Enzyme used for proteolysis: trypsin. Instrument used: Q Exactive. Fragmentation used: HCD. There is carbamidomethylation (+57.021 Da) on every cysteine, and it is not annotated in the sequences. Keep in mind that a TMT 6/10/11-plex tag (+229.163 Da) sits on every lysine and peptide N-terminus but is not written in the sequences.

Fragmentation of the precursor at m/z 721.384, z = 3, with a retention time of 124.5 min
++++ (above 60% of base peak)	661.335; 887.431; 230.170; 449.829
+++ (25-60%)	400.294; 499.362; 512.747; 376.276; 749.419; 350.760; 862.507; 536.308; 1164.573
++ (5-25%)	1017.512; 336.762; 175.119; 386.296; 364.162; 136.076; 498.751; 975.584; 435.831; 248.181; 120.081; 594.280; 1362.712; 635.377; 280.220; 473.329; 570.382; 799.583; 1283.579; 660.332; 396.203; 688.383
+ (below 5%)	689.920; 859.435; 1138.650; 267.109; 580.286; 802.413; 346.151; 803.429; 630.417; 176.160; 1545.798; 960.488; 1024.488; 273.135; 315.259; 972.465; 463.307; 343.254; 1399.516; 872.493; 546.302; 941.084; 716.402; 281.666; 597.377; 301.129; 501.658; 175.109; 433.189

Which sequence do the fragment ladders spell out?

Precursor m/z 721.384, charge 3+, neutral mass 2161.130 Da.

From the C-terminus, the y series, with water plus one proton (19.018) as its origin:
y1 376.276: +357.258 = K(+229.16)
y2 536.308: +160.032 = C(+57.02)
y3 635.377: +99.069 = V
y4 749.419: +114.042 = N
y5 862.507: +113.088 = L/I
y6 975.584: +113.077 = L/I
y7 1138.650: +163.066 = Y
Difference between MH+ and the last y ion: 1023.49 = a gap (residues unknown)

b ions: N-terminus first, starting mass one proton (1.007):
b ion 546.302: +545.295 = a gap consistent with C(+57.02) + R, after taking off the terminal +229.16
b ion 661.335: +115.033 = D
b ion 887.431: +226.096 = a gap consistent with E + P
b ion 1024.488: +137.057 = H

Together the steps give <gap 545.295>D<gap 226.096>HYLLNVCK, with each open stretch written as its mass. I and L are not distinguished.

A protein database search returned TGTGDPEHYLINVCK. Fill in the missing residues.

[+229.1629]-TGTG weighs 545.301, for the gap of 545.295.
PE weighs 226.095, for the gap of 226.096.
The peptide's calculated mass is 2161.124 Da.

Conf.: 0.99
Fragment assignments:
y1: 376.276
y2: 536.308
y3: 635.377
y4: 749.419
y5: 862.507
y6: 975.584
y7: 1138.650
b4: 546.302
b5: 661.335
b7: 887.431
b8: 1024.488
b8^2+: 512.747
b9^2+: 594.280
a7: 859.435
internal EH: 267.109
internal HY-CO: 273.135
internal HY: 301.129
internal PEH-H2O: 346.151
internal PEH: 364.162
imm(Y): 136.076
whole tag: 230.170